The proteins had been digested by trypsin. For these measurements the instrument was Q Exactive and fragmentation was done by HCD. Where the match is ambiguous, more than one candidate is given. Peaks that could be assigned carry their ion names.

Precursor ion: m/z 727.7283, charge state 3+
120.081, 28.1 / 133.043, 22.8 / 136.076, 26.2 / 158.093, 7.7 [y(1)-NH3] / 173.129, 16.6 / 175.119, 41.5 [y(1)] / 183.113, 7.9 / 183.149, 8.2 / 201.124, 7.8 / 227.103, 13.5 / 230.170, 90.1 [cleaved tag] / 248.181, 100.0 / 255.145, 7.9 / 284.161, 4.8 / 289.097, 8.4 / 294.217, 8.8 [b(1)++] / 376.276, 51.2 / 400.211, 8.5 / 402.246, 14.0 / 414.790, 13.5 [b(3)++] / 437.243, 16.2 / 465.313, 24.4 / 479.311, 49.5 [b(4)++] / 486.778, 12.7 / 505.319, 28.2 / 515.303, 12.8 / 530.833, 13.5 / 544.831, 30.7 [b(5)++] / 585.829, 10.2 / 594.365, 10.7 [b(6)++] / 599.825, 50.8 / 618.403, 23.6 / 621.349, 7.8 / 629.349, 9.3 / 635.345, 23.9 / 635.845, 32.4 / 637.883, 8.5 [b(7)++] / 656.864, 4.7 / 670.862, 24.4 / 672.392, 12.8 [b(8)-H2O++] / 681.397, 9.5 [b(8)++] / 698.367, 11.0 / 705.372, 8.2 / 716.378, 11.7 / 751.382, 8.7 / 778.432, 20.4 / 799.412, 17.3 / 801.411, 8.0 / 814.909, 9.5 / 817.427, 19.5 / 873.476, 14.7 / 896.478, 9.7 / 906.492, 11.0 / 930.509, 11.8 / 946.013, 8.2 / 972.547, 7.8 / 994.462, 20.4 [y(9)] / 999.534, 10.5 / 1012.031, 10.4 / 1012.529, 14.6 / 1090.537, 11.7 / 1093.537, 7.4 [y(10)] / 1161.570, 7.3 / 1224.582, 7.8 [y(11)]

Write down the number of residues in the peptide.
The peptide has 15 residues.

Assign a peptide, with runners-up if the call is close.
[TMT6plex]-K[TMT6plex]LQEMVSSIQASMDR, probability 0.99

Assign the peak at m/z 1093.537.
m/z: 1093.537 | Ion: y(10) | Description: the last 10 residues (VSSIQASMDR), charge 1+

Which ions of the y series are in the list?
y1, y9, y10 and y11.